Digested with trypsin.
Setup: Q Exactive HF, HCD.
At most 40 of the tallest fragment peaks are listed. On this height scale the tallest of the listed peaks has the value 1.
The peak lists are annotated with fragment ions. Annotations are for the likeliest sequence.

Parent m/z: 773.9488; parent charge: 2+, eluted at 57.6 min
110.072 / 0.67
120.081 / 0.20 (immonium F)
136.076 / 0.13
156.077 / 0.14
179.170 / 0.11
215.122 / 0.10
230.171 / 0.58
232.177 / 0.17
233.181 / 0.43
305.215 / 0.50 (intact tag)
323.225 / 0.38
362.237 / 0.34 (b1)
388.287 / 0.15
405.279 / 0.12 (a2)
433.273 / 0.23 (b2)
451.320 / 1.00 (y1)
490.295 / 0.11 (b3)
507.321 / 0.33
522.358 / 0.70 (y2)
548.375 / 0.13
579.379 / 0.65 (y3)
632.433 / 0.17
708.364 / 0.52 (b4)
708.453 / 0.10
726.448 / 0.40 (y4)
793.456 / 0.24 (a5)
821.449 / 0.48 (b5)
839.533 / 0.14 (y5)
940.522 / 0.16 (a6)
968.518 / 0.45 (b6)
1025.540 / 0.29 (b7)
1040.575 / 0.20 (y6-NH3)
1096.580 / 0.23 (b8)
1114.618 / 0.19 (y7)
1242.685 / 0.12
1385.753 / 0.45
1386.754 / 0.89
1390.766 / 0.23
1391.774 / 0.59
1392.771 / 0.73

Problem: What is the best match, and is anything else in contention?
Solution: {"[TMTpro]-GAGW[Dioxidation]LFGAK[TMTpro]": "90%"}

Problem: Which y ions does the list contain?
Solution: y1, y2, y3, y4, y5 and y7.

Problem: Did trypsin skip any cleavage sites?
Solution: No.

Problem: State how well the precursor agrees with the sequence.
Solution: theoretical_mz=773.9473; error=+1.9 ppm.

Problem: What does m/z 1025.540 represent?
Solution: m/z: 1025.540 | Ion: b7 | Description: the first 7 residues (GAGWLFG), charge 1+